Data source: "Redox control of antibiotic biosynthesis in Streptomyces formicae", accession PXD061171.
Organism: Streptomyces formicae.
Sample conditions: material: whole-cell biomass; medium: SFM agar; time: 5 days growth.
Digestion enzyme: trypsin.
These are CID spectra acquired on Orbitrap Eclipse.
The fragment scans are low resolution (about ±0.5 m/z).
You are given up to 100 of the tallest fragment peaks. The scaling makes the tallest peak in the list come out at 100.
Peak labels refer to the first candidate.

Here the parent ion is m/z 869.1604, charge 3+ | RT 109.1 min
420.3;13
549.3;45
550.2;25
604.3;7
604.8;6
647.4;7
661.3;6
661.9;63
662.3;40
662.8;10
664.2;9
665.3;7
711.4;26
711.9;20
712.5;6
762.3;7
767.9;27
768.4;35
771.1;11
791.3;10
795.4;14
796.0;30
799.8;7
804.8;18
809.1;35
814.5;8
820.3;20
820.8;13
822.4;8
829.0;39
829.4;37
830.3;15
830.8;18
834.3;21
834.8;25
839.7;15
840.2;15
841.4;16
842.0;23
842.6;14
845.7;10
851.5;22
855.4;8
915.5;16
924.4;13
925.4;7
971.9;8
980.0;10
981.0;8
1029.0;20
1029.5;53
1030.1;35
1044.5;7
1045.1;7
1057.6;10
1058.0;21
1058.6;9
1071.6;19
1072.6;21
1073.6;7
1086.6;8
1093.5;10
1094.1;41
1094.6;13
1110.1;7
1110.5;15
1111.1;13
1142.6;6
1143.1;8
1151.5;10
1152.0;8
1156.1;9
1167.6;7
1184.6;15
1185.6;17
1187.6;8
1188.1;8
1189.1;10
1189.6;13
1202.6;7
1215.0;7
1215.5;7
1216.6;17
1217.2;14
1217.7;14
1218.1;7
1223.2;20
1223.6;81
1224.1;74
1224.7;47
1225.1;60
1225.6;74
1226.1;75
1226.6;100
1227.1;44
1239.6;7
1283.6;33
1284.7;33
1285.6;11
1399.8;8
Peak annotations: 549.3 y4, 664.2 y5, 924.4 y7, 1071.6 y8, 1184.6 y9, 1283.6 y10, 980.0 y13^2+, 1094.1 y15^2+, 420.3 b1, 647.4 b3, 604.3 b5^2+, 661.9 b6^2+, 711.4 b7^2+, 768.4 b8^2+, 842.0 b9^2+, 915.5 b10^2+, 1029.5 b12^2+, 1142.6 b14^2+, 1216.6 b15^2+, 1167.6 y9-NH3, 1189.6 b5-H2O, 925.4 y7 13C, 1284.7 y10 13C
Rank 1: [TMTpro]-DVQK[TMTpro]QDVLFFIDNIFR, probability 90%
Molecular formula: C109[13C]14H191N25[15N]4O32
Precursor mass error: +1.3 ppm
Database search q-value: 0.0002
Measured neutral mass: 2604.459 Da
Residues whose order the peaks leave open: V2-Q3, K4-Q5, N13-I14